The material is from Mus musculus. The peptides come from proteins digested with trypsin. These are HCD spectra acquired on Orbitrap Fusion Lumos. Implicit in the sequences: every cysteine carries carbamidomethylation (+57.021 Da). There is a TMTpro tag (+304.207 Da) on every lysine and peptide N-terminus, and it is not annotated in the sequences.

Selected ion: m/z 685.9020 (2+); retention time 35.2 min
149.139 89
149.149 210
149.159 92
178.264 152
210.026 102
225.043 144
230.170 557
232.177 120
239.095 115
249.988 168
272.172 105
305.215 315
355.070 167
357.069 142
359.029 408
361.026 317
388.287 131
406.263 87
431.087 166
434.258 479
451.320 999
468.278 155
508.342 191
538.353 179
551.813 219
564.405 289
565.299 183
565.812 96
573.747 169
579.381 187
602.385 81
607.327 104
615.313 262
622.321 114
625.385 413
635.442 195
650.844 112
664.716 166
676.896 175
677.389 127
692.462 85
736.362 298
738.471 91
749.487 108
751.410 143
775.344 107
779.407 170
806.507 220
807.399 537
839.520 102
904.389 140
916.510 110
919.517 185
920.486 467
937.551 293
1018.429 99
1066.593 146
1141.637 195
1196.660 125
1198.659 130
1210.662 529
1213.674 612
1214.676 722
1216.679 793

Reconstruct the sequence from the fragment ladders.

At charge 2+, a precursor m/z of 685.9020 gives a neutral mass of 1369.789 Da.

y ladder, read from the C-terminal end, beginning with water plus a proton (19.018):
y1 451.320: +432.302 = K(+304.21)
y2 564.405: +113.085 = L/I
y3 635.442: +71.037 = A
y4 749.487: +114.045 = N
y5 806.507: +57.020 = G
y6 937.551: +131.044 = M
Subtracting the last y ion from MH+: 433.25 = E with the terminal +304.21

We read the b series from the N-terminus, starting from a proton (1.007):
b1 434.258: +433.251 = E with the terminal +304.21
b2 565.299: +131.041 = M
b3 622.321: +57.022 = G
b4 736.362: +114.041 = N
b5 807.399: +71.037 = A
b6 920.486: +113.087 = L/I
Step from the final b ion to the whole peptide (MH+ - H2O): 432.30 = K(+304.21)

Assigned peptide EMGNAIK, theoretical mass 1369.788 Da. Telling L from I takes more than these masses.

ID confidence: 99%
Ions assigned: 305.215 is tag ion, 406.263 is a1, 434.258 is b1, 451.320 is y1, 564.405 is y2, 565.299 is b2, 622.321 is b3, 635.442 is y3, 676.896 is precursor-H2O^2+, 677.389 is precursor-NH3^2+, 736.362 is b4, 749.487 is y4, 779.407 is a5, 806.507 is y5, 807.399 is b5, 920.486 is b6, 937.551 is y6
Probable second peptide in the scan: YM(ox)CENQATISSK [z=3] - 538.353 is y2, 615.313 is b2, 625.385 is y3, 738.471 is y4, 775.344 is b3, 839.520 is y5, 904.389 is b4, 1018.429 is b5